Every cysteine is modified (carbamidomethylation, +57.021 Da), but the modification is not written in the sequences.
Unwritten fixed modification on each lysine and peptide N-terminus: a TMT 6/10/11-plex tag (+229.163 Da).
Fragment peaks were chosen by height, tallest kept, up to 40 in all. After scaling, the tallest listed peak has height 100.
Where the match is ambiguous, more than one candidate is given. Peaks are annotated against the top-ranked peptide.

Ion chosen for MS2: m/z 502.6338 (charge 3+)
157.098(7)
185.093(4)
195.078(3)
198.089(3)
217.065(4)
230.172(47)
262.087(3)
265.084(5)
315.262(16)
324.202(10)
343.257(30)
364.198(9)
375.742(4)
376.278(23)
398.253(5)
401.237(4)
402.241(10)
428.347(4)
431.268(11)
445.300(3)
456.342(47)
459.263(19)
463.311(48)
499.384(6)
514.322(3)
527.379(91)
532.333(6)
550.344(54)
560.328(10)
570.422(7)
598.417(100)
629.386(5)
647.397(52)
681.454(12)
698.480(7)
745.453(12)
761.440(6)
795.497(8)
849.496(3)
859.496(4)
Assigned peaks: 376.28 is y1 +K | 463.31 is y2 +S | 550.34 is y3 +S | 647.40 is y4 +P | 324.20 is y4(2+) | 761.44 is y5 +N | 343.26 is b1 +I | 456.34 is b2 +L | 527.38 is b3 +A | 598.42 is b4 +A | 745.45 is b5 +M(+15.99) | 859.50 is b6 +N | 445.30 is y2-18 | 532.33 is y3-18 | 629.39 is y4-18 | 681.45 is b5-64 | 795.50 is b6-64 | 315.26 is a1 | 428.35 is a2 | 499.38 is a3 | 570.42 is a4 | 157.10 is int PS-28 | 185.09 is int PS | 262.09 is int M(+15.99)N | 230.17 is tag ion
Rank 1: ILAAM(+15.99)NPSSK, 0.99
Molecular formula: C60[13C]8H118N14[15N]2O19S
Monoisotopic mass: 1504.8689 Da
Precursor error: +7.1 ppm
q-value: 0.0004
Species: Desulfitobacterium hafniense

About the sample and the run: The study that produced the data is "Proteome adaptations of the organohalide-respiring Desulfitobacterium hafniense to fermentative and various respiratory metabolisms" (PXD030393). The material is from Desulfitobacterium hafniense DCB-2. Sample details: strain: DCB-2; material: cells; extract: OFF-Gel peptide fraction; fraction: 12. The enzyme used for digestion was trypsin. Fragmentation by HCD; spectra measured on Orbitrap Fusion Lumos.